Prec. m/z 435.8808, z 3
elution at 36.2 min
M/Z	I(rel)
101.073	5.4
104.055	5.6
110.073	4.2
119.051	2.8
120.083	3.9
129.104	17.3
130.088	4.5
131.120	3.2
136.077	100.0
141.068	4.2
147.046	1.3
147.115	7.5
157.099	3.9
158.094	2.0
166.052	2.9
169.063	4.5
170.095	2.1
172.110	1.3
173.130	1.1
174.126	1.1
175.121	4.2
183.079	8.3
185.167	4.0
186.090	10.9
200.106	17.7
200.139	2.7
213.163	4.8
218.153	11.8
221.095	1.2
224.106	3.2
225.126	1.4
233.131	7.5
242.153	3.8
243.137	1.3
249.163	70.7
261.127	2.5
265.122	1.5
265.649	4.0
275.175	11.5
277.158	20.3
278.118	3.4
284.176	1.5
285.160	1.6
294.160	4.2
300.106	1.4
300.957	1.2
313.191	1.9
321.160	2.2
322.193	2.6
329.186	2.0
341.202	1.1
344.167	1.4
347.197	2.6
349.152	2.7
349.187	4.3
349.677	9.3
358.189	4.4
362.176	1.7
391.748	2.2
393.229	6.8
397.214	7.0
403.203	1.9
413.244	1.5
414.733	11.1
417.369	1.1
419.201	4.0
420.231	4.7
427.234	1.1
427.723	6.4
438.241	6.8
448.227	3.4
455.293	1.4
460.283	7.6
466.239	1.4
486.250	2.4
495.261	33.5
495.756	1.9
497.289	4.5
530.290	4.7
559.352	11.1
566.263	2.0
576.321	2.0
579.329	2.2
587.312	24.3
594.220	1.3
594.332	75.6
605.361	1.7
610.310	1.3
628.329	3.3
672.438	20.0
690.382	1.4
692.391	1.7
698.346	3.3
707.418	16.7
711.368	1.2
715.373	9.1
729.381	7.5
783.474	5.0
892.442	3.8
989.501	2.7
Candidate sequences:
#1 ANMPYTMVGGHK, 0.99
Modified residues: none | Mass error: +15.3 ppm | Matched intensity: 26% | Backbone bonds with an ion: 9 of 11 | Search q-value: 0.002
Peaks accounted for: 136.077 (Y immonium) | 129.104 (y1-H2O) | 186.090 (b2) | 147.115 (y1) | 729.381 (y7) | 104.055 (M immonium) | 169.063 (b2-NH3) | 497.289 (y5) | 130.088 (y1-NH3) | 110.073 (H immonium) | 892.442 (y8) | 628.329 (y6) | 989.501 (y9) | 486.250 (y9-H2O++) | 158.094 (a2) | 362.176 (internal PYT) | 284.176 (y2) | 300.106 (b3-NH3) | 344.167 (internal PYT-H2O) | 711.368 (y7-H2O) | 341.202 (y3)
Probably co-isolated: YLVGYGAK (2+, m/z 435.75): 218.153 (y2) | 275.175 (y3) | 277.158 (b2) | 438.241 (y4) | 495.261 (y5) | 594.332 (y6) | 707.418 (y7)

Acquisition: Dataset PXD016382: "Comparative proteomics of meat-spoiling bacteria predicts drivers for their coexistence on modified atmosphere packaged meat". Recorded for this sample: material: bacterial cells; medium: meat simulation medium; time: exponential growth phase. Proteins were subjected to digestion with trypsin. Note that the data were acquired on Q Exactive HF-X with HCD fragmentation.